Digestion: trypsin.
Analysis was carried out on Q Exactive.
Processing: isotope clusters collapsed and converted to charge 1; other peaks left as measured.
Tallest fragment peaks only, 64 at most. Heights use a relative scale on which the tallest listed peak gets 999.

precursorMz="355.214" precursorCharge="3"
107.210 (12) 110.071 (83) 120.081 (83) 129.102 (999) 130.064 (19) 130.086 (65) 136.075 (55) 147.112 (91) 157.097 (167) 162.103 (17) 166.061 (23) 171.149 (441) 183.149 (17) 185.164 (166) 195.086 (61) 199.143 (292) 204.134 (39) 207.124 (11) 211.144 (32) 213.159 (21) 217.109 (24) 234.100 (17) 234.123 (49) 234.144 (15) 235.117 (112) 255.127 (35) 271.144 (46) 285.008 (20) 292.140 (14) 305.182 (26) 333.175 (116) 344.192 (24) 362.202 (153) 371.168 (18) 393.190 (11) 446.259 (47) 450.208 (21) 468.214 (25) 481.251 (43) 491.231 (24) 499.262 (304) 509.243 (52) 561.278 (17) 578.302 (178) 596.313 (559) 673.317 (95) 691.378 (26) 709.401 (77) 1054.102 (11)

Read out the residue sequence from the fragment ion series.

Converting the precursor at m/z 355.214 (3+) to neutral mass gives 1062.620 Da.

We read the y series from the C-terminus, starting from water plus a proton (19.018):
y1 147.112: +128.094 = K
y2 204.134: +57.022 = G
y3 305.182: +101.048 = T
y4 362.202: +57.020 = G
y5 499.262: +137.060 = H
y6 596.313: +97.051 = P
y7 709.401: +113.088 = L/I
What remains between the final y ion and the whole peptide (MH+)? 354.23 = an unassigned stretch

Sequence with mass gaps: <354.23>LPHGTGK. Any L could be I.

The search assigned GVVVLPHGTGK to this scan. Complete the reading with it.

GVVV accounts for the 354.23 gap (calc. 354.227).
The whole peptide comes to 1062.619 Da, against 1062.620 measured.

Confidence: near certain, 99%
Marked peaks: {"y1": 147.112, "y2": 204.134, "y3": 305.182, "y4": 362.202, "y5": 499.262, "y6": 596.313, "y7": 709.401, "b2": 157.097, "y1-NH3": 130.086, "y4-H2O": 344.192, "y5-H2O": 481.251, "y6-H2O": 578.302, "a2": 129.102, "internal VV-CO": 171.149, "internal LP-CO": 183.149, "internal VL-CO": 185.164, "internal HG": 195.086, "internal VV": 199.143, "internal PH-CO": 207.124, "internal LP": 211.144, "internal VL": 213.159, "internal PH": 235.117, "internal PHG": 292.140, "internal PHGT": 393.190, "internal PHGTG": 450.208, "imm H": 110.071}